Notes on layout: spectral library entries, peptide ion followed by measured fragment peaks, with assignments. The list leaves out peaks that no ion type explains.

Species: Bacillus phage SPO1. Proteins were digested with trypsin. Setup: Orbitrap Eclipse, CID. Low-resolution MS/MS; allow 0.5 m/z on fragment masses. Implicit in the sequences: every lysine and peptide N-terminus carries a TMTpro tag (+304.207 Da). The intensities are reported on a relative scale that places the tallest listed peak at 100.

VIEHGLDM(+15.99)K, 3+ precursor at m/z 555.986
357.0 2 y3++
392.3 10 b4++
420.7 18 b5++
442.1 3 y5++
451.2 6 y1
477.3 9 b6++
510.7 4 y6++
534.6 100 b7++
549.8 9 precursor-H2O+++
598.1 7 y2
599.2 2 y2 13C
608.1 4 b8++
646.2 6 b3
713.0 7 y3
714.1 1 y3 13C
783.1 6 b4
784.2 2 b4 13C
883.3 3 y5
Match confidence: confident

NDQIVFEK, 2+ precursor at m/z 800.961
418.9 18 b1
451.2 72 y1
452.1 8 y1 13C
534.0 99 b2
562.2 7 y2-H2O
580.1 41 y2
644.1 7 b3-H2O
661.9 32 b3
727.1 90 y3
728.1 32 y3 13C
775.2 100 b4
791.9 61 precursor-H2O++
826.2 47 y4
827.1 15 y4 13C
874.2 92 b5
875.1 18 b5 13C
939.3 22 y5
1021.4 38 b6
1049.3 17 y6-H2O
1067.4 78 y6
1068.2 13 y6 13C
1122.3 9 a7
1150.4 81 b7
1151.4 16 b7 13C
1182.4 11 y7
1183.3 8 y7 13C
Match confidence: confident